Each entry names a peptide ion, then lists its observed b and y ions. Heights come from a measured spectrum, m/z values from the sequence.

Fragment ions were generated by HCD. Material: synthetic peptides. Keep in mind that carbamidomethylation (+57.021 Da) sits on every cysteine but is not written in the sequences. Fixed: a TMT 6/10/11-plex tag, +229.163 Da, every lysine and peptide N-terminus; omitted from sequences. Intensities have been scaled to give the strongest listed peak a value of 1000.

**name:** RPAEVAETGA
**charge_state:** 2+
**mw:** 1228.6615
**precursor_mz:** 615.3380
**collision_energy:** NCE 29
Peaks
147.076 (160) (y2+)
248.124 (280) (y3+)
377.167 (20) (y4+)
386.271 (120) (b1+)
391.740 (90) (b5++)
427.258 (200) (b6++)
448.204 (20) (y5+)
491.780 (1000) (b7++)
542.303 (820) (b8++)
554.361 (10) (b3+)
570.814 (550) (b9++)
683.404 (60) (b4+)
782.472 (60) (b5+)
844.405 (40) (y9+)
853.509 (130) (b6+)
982.552 (290) (b7+)
1083.600 (50) (b8+)

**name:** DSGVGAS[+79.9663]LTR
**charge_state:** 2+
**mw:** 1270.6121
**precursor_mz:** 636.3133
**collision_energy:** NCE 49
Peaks
175.119 (1000) (y1+)
276.167 (100) (y2+)
345.197 (390) (b1+)
389.251 (40) (y3+)
432.229 (200) (b2+)
489.251 (670) (b3+)
588.319 (340) (b4+)
645.341 (440) (b5+)
716.378 (110) (b6+)

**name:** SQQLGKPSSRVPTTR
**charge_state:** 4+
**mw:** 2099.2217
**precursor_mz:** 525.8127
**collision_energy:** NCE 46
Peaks
175.119 (1000) (y1+)
237.637 (80) (y4++)
276.167 (110) (y2+)
317.202 (380) (b1+)
365.222 (30) (y6++)
377.214 (140) (y3+)
408.738 (40) (y7++)
445.261 (700) (b2+)
452.254 (20) (y8++)
453.275 (10) (y10+++)
472.282 (60) (y11+++)
474.267 (950) (y4+)
500.780 (190) (y9++)
509.972 (170) (b10+++)
550.845 (390) (b6++)
552.663 (20) (y13+++)
573.319 (940) (b3+)
575.346 (40) (b12+++)
595.349 (50) (y14+++)
599.371 (40) (b7++)
609.028 (20) (b13+++)
642.711 (110) (b14+++)
642.887 (40) (b8++)
686.403 (320) (b4+)
707.920 (100) (y11++)
743.425 (260) (b5+)
764.454 (60) (b10++)
816.469 (20) (y7+)
828.491 (30) (y13++)
892.521 (30) (y14++)
1000.553 (40) (y9+)

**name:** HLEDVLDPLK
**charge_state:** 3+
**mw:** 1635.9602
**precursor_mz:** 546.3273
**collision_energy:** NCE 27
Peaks
293.710 (1000) (y3++)
305.182 (30) (b3++)
351.223 (200) (y4++)
362.695 (500) (b4++)
367.229 (20) (b1+)
376.276 (200) (y1+)
412.229 (450) (b5++)
468.771 (60) (b6++)
480.313 (20) (b2+)
489.360 (90) (y2+)
526.285 (370) (b7++)
574.811 (10) (b8++)
586.413 (380) (y3+)
609.356 (20) (b3+)
701.440 (110) (y4+)
724.383 (70) (b4+)
814.524 (20) (y5+)
823.451 (90) (b5+)
936.535 (40) (b6+)
1051.562 (80) (b7+)

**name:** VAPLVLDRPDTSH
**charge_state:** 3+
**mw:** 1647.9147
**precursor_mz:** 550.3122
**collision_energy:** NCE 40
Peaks
156.077 (1000) (y1+)
243.109 (120) (y2+)
329.239 (350) (b1+)
344.156 (50) (y3+)
356.672 (50) (y6++)
400.276 (880) (b2+)
459.183 (10) (y4+)
470.728 (20) (y8++)
497.328 (80) (b3+)
520.262 (10) (y9++)
547.350 (100) (b8++)
556.236 (70) (y5+)
610.413 (440) (b4+)
625.330 (30) (y11++)
653.390 (410) (b10++)
703.914 (70) (b11++)
709.481 (160) (b5+)
712.337 (40) (y6+)
747.430 (70) (b12++)
822.565 (20) (b6+)
827.364 (60) (y7+)
937.592 (50) (b7+)
940.448 (120) (y8+)
1039.517 (60) (y9+)
1152.601 (20) (y10+)
1249.654 (20) (y11+)

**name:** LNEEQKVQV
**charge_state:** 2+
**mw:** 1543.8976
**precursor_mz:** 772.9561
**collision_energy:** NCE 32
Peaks
246.145 (30) (y2+)
343.254 (330) (b1+)
457.297 (370) (b2+)
586.340 (190) (b3+)
600.853 (650) (b6++)
650.387 (890) (b7++)
702.471 (90) (y4+)
714.417 (1000) (b8++)
715.382 (260) (b4+)
830.530 (160) (y5+)
843.441 (100) (b5+)
959.572 (110) (y6+)
1088.615 (80) (y7+)
1200.699 (30) (b6+)
1202.658 (240) (y8+)
1299.767 (40) (b7+)

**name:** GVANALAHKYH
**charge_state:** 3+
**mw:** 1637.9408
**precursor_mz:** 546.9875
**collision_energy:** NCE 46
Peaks
156.077 (730) (y1+)
287.192 (120) (b1+)
319.140 (120) (y2+)
338.703 (30) (y3++)
386.260 (540) (b2+)
407.232 (50) (y4++)
442.751 (20) (y5++)
457.297 (340) (b3+)
571.340 (1000) (b4+)
642.377 (730) (b5+)
676.398 (150) (y3+)
755.461 (290) (b6+)
813.457 (50) (y4+)
826.498 (240) (b7+)
884.494 (50) (y5+)

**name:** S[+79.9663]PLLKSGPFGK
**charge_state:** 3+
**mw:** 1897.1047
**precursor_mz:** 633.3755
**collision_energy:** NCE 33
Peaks
339.213 (20) (y4++)
376.276 (30) (y1+)
397.169 (640) (b1+)
433.297 (50) (y2+)
539.327 (130) (b5++)
580.366 (20) (y3+)
582.843 (40) (b6++)
589.869 (190) (y7++)
611.354 (80) (b7++)
646.411 (130) (y8++)
677.418 (100) (y4+)
702.953 (20) (y9++)
720.389 (40) (b4+)
733.415 (20) (b9++)
734.440 (80) (y5+)
751.479 (1000) (y10++)

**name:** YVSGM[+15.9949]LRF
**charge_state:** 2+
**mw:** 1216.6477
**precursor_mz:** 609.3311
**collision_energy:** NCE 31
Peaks
166.086 (190) (y1+)
322.187 (110) (y2+)
393.234 (900) (b1+)
435.271 (200) (y3+)
492.302 (620) (b2+)
526.792 (700) (b7++)
579.334 (420) (b3+)
636.355 (870) (b4+)
639.328 (110) (y5+)
726.360 (280) (y6+)
783.391 (1000) (b5+)
825.429 (470) (y7+)
896.475 (310) (b6+)

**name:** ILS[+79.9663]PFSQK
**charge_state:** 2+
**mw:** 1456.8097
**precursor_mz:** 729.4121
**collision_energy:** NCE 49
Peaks
343.254 (1000) (b1+)
376.276 (480) (y1+)
456.338 (290) (b2+)
504.334 (160) (y2+)
591.366 (270) (y3+)
738.435 (70) (y4+)
835.488 (130) (y5+)